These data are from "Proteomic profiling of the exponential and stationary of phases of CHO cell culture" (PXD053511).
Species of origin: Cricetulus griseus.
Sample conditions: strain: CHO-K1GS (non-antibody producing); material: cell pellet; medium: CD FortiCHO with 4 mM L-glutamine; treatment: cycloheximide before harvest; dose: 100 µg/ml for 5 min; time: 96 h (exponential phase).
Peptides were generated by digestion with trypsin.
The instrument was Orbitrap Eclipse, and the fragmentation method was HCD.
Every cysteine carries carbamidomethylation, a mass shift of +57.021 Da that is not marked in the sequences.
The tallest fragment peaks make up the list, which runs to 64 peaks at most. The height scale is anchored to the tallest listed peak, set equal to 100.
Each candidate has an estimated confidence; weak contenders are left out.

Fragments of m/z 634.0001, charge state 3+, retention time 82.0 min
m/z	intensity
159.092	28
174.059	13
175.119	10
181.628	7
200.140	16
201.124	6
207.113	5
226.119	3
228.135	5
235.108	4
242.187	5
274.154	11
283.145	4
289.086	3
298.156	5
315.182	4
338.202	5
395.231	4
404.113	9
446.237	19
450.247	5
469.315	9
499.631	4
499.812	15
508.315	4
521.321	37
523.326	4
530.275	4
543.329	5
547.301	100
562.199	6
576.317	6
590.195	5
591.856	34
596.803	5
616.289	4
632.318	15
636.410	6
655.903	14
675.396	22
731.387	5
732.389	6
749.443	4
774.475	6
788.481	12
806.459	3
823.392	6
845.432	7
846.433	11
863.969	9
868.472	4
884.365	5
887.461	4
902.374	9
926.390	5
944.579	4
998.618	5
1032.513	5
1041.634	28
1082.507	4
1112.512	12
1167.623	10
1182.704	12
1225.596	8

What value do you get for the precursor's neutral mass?
1898.978 Da; that is (m/z − 1.00728) times 3.

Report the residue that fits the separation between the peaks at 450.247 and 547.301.
The gap is 97.054, which matches proline (P), residue mass 97.053.

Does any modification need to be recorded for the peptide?
Yep: acetylation on the N-terminus.

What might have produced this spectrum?
[Acetyl]-MDDWKPSPLIKPFGAR
Est. probability: 0.99

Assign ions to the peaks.
159.092 [imm W] | 174.059 [b(1)] | 175.119 [y(1)] | 242.187 [internal IK] | 274.154 [y(5)++] | 289.086 [b(2)] | 315.182 [internal WK] | 338.202 [y(6)++] | 395.231 [internal PSPL] | 404.113 [b(3)] | 450.247 [y(4)] | 499.631 [y(13)+++] | 499.812 [y(9)++] | 508.315 [internal PSPLI] | 530.275 [y(5)-NH3] | 543.329 [y(10)++] | 547.301 [y(5)] | 562.199 [a(4)] | 576.317 [y(15)+++] | 590.195 [b(4)] | 591.856 [y(11)++] | 636.410 [internal PSPLIK] | 655.903 [y(12)++] | 675.396 [y(6)] | 788.481 [y(7)] | 806.459 [y(14)++] | 863.969 [y(15)++] | 884.365 [b(7)-H2O] | 902.374 [b(7)] | 998.618 [y(9)] | 1112.512 [b(9)] | 1182.704 [y(11)] | 1225.596 [b(10)]
Probable second peptide in the scan: FSWNVWPSSR [z=2] - 235.108 [b(2)] | 446.237 [y(4)] | 632.318 [y(5)] | 731.387 [y(6)] | 845.432 [y(7)]